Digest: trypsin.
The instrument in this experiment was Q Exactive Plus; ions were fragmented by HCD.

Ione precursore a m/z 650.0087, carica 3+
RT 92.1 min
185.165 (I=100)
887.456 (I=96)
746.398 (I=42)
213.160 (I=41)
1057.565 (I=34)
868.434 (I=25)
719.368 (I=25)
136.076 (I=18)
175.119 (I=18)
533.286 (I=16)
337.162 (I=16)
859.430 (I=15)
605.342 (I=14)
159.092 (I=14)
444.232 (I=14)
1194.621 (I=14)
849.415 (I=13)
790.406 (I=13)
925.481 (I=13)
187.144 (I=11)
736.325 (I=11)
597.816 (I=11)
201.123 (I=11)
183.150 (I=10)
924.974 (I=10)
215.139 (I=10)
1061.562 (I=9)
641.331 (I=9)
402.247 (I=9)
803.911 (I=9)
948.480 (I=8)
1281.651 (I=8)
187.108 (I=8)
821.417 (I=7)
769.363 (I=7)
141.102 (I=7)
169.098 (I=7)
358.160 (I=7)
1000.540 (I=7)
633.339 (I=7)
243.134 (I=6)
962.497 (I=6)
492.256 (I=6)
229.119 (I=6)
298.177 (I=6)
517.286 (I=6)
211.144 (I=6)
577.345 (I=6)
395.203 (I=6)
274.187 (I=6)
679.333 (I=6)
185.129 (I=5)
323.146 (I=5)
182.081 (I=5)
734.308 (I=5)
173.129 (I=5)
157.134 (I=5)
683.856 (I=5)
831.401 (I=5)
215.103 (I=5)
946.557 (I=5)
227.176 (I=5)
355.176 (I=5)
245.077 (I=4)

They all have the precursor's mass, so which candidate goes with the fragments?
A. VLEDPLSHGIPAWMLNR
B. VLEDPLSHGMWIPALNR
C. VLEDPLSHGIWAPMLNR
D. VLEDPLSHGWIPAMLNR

Final answer: A, VLEDPLSHGIPAWMLNR. b and y ions matched to peaks: 20 for A, 15 for B, 18 for C and 16 for D.

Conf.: almost certain
What each peak is:
mz,ion
175.119,y1
402.247,y3
533.286,y4
719.368,y5
790.406,y6
887.456,y7
444.232,y7²⁺
1000.540,y8
1057.565,y9
1194.621,y10
597.816,y10²⁺
1281.651,y11
641.331,y11²⁺
746.398,y13²⁺
803.911,y14²⁺
868.434,y15²⁺
924.974,y16²⁺
213.160,b2
948.480,b9
1061.562,b10
492.256,y8-NH3²⁺
859.430,y15-H2O²⁺
185.165,a2
141.102,internal PA-CO
169.098,internal PA
173.129,internal LS-CO
183.150,internal PL-CO
201.123,internal LS
211.144,internal PL
215.139,internal LE-CO
243.134,internal LE
245.077,internal ED
298.177,internal PLS
355.176,internal PAW
358.160,internal LED
395.203,internal LSHG
605.342,internal PLSHGI
159.092,imm. W
925.481,y16²⁺ isotope